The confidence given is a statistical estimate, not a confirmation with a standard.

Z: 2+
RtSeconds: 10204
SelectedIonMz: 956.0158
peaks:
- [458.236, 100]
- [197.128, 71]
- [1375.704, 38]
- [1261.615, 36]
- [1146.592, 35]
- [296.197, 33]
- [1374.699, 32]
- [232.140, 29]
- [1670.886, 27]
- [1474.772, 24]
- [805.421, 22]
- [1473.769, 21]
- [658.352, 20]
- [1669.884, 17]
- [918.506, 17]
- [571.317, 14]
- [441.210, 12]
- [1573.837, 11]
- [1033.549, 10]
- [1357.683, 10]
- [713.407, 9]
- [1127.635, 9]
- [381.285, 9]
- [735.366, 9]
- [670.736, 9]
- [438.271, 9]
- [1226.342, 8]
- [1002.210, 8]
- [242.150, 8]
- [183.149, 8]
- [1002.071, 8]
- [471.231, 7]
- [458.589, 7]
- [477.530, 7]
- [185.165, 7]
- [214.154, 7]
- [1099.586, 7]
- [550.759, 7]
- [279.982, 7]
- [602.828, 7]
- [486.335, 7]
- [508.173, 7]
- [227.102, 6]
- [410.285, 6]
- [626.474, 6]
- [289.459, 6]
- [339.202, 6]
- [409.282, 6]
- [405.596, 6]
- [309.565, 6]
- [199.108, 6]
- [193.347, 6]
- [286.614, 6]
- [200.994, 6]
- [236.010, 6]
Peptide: GAIPVVLDNNLFSIPEGR
Posterior probability: 0.99
Formula: C86H139N23O26
Calculated mass: 1910.0262 Da
Precursor mass error: -4.8 ppm
Bond coverage: 12 of 17
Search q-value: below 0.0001
Species: Chlorobaculum tepidum
Observed mass: 1910.017 Da
Stretches of unproven order: G1-I3, P15-E16, G17-R18
Matched peaks: y2+ 232.140, y4+ 458.236, y5+ 571.317, y6+ 658.352, y7+ 805.421, y8+ 918.506, y10+ 1146.592, y11+ 1261.615, y12+ 1374.699, y13+ 1473.769, y15+ 1669.884, b3+ 242.150, b4+ 339.202, b5+ 438.271, y4-NH3+ 441.210, y12-NH3+ 1357.683, a3+ 214.154, PV internal 197.128, PE-CO internal 199.108, PE internal 227.102, PVV internal 296.197, IPVV internal 409.282, y12+ isotope 1375.704, y13+ isotope 1474.772, y15+ isotope 1670.886

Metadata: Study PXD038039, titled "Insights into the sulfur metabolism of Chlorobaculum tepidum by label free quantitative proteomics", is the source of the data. In terms of species, the sample is from Chlorobaculum tepidum TLS. The sample: material: whole cell lysate; time: 40 hours post incubation. For digestion, trypsin was used. For these spectra the fragmentation method was HCD.